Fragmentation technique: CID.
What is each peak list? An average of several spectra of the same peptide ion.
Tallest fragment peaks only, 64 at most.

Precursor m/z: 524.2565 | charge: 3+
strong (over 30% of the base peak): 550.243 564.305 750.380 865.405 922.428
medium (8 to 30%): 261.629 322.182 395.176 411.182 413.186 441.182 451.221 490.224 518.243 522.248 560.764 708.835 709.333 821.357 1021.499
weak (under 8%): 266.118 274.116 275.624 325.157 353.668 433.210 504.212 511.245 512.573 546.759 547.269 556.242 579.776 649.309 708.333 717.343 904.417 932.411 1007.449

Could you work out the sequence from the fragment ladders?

The neutral mass is 1569.748 Da for the 3+ precursor at m/z 524.2565.

Series: y; read from: C-terminus; start: water plus a proton (19.018):
y2 322.182: +303.164 = maybe F + R; order not shown
y3 451.221: +129.039 = E
y4 564.305: +113.084 = L/I
y5 750.380: +186.075 = W
y6 865.405: +115.025 = D
y7 922.428: +57.023 = G
y8 1021.499: +99.071 = V
Beyond the last y ion, up to the whole peptide (MH+): 549.26 = an unread stretch

Here is the b series, read from the N-terminus and starting from a proton (1.007):
b2 266.118: +265.111 = maybe H + Q; order not shown
b3 413.186: +147.068 = F
b4 550.243: +137.057 = H
b5 649.309: +99.066 = V
b7 821.357: +172.048 = maybe D + G; order not shown
b8 1007.449: +186.092 = W

What the steps support is (265.111 Da)FHVGDWLE(303.164 Da); they leave the rest open. L = Leu or Ile.

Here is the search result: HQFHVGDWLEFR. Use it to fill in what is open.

- HQ: calculated 265.117, observed 265.111
- FR: calculated 303.170, observed 303.164
The peptide's calculated mass is 1569.748 Da.

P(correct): 0.99
Peak assignments:
m/z 266.12: b2
m/z 275.62: b4++
m/z 322.18: y2
m/z 325.16: b5++
m/z 353.67: b6++
m/z 395.18: b3-H2O
m/z 411.18: b7++
m/z 413.19: b3
m/z 433.21: y6++
m/z 451.22: y3
m/z 504.21: b8++
m/z 511.25: y8++
m/z 518.24: precursor-H2O+++
m/z 522.25: a4
m/z 547.27: y4-NH3
m/z 550.24: b4
m/z 560.76: b9++
m/z 564.31: y4
m/z 579.78: y9++
m/z 649.31: b5
m/z 708.33: y11-H2O++
m/z 708.84: y11-NH3++
m/z 709.33: y11-NH3++ isotope
m/z 717.34: y11++
m/z 750.38: y5
m/z 821.36: b7
m/z 865.41: y6
m/z 904.42: y7-H2O
m/z 922.43: y7
m/z 1007.45: b8
m/z 1021.50: y8